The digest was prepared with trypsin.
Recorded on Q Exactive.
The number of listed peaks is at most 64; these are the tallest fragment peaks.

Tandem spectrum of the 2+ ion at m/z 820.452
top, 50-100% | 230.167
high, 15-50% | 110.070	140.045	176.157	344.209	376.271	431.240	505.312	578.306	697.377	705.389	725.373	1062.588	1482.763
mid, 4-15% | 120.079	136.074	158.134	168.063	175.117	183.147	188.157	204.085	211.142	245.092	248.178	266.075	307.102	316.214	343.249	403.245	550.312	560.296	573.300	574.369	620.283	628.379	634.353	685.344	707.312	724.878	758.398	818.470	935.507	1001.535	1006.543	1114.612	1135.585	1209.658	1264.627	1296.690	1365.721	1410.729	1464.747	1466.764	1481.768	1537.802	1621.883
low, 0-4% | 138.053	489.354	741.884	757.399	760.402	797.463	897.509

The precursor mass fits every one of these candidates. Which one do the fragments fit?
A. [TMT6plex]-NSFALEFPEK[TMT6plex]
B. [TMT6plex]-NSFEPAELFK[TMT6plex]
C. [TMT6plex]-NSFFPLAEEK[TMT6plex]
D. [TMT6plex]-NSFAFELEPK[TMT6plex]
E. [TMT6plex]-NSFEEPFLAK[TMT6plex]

[TMT6plex]-NSFFPLAEEK[TMT6plex], choice C. Matched ions (b and y): 10 for A, 8 for B, 16 for C, 8 for D and 8 for E.

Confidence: 99%
Interpreted peaks: cleaved tag at 230.167 | b4 at 725.373 | b3 at 578.306 | y1 at 376.271 | b2 at 431.240 | b1 at 344.209 | a4 at 697.377 | y7 at 1062.588 | y2 at 505.312 | y4 at 705.389 | a3 at 550.312 | y3 at 634.353 | Imm-F at 120.079 | PL-28 internal at 183.147 | b8 at 1135.585 | a2 at 403.245 | b6 at 935.507 | y8 at 1209.658 | b7 at 1006.543 | y5 at 818.470 | y9 at 1296.690 | b9 at 1264.627 | a1 at 316.214 | b3-18 at 560.296 | PL internal at 211.142 | y6-18 at 897.509